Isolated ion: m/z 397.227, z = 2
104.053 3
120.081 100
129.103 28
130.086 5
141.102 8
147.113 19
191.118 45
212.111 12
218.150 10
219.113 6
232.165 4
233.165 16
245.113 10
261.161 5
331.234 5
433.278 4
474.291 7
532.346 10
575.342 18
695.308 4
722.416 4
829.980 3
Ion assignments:
imm. F 120.08
a2 191.12
y1-H2O 129.10
y1 147.11
y5 575.34
y2 218.15
int TE[Methyl] 245.11
y4 474.29
b2 219.11
y1-NH3 130.09
y3 331.23
What it could be:
#1 AFTE[Methyl]LAK	fairly high, 90%
Calculated mass: 792.4382 Da | Intensity explained: 77% | Bond coverage: 5 of 6 | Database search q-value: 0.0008 | Species: Bacillus subtilis | Precursor neutral mass: 792.439 Da

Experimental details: Organism of origin: Bacillus subtilis subsp. subtilis str. 168. Sample conditions: strain: 168. Protein digestion was performed with trypsin. Recorded on Q Exactive.